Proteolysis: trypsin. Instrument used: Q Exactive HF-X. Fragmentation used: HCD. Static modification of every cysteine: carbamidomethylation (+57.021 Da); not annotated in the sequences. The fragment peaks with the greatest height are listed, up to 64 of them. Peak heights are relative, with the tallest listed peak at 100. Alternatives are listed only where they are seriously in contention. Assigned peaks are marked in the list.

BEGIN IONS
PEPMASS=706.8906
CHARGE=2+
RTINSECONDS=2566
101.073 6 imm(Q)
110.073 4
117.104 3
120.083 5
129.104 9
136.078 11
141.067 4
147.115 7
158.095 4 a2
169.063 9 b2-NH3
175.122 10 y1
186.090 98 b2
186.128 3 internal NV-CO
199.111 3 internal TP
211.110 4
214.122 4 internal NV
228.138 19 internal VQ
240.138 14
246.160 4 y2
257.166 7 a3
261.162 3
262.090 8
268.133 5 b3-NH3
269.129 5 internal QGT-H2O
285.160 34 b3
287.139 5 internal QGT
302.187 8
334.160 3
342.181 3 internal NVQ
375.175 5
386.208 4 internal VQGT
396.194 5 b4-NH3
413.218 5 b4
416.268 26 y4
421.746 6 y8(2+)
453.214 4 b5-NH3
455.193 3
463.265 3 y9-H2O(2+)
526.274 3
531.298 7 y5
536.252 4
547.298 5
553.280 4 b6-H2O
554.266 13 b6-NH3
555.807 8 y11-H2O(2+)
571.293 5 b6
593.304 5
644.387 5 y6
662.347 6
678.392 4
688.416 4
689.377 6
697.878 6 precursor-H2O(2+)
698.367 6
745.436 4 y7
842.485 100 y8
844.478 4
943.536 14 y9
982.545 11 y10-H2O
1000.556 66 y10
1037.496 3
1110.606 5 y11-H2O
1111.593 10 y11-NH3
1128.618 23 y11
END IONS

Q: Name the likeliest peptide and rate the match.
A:
- ANVQGTPTLDGLAR 99%

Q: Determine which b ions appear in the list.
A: b2, b3, b4 and b6.

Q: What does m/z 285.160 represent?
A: The peak at m/z 285.160 is the ion b3, which here means the first 3 residues (ANV), charge 1+.

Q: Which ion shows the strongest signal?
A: The annotation at m/z 842.485 is y8, which stands for the last 8 residues (PTLDGLAR), charge 1+.